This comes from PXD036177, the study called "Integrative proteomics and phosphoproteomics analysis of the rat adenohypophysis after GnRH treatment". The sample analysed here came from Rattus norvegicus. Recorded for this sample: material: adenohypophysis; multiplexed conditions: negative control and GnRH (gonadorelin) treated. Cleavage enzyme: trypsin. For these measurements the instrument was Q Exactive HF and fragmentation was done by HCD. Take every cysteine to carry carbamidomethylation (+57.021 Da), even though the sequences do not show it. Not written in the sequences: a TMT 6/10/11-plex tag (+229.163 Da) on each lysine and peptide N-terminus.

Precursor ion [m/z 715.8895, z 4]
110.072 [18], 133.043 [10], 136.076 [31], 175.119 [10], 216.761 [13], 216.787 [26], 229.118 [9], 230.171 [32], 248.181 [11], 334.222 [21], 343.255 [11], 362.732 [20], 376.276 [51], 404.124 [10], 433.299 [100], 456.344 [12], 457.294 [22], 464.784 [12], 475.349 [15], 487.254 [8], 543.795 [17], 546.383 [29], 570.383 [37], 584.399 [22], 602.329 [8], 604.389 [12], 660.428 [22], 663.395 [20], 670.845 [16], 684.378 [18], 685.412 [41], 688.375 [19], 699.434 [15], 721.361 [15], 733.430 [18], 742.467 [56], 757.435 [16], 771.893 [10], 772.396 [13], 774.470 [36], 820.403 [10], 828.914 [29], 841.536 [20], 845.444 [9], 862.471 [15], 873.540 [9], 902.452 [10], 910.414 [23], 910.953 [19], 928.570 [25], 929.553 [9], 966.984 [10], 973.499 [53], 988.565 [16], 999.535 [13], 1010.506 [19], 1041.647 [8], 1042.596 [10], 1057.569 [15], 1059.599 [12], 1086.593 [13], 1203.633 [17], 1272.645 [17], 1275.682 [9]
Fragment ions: imm H = 110.07, imm Y = 136.08, tag ion = 230.17, b1 = 343.26, y1 = 376.28, b2 = 456.34, y2 = 475.35, b3 = 584.40, y3 = 604.39, y9++ = 670.85, y4 = 733.43, b5 = 742.47, y11++ = 771.89, y11++ M+1 = 772.40, y12-NH3++ = 820.40, y12++ = 828.91, b6 = 841.54, y5-NH3 = 845.44, y5 = 862.47, b7 = 928.57, y14++ = 966.98, y6 = 999.54, y15++ = 1010.51, b8 = 1041.65, y8 = 1203.63
Peptide: ILQTGVSLYNTTHGFHEEEVK - 99%
PTMs: only the fixed ones
Molecular formula: C123[13C]8H204N30[15N]2O39
Precursor error: +4.1 ppm
Bonds covered: 17 of 20
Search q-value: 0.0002
Source protein: Ethylmalonyl-CoA decarboxylase (Echdc1, Q6AYG5)
Likely interfering peptide: QVIDCQLADVNNLGK, 3+, precursor 715.73. Ions: y2 = 433.30, b2 = 457.29, y3 = 546.38, b3 = 570.38, y4 = 660.43, b4 = 685.41, y5 = 774.47, y6 = 873.54, b6 = 973.50, y7 = 988.57, y8 = 1059.60, b9 = 1272.65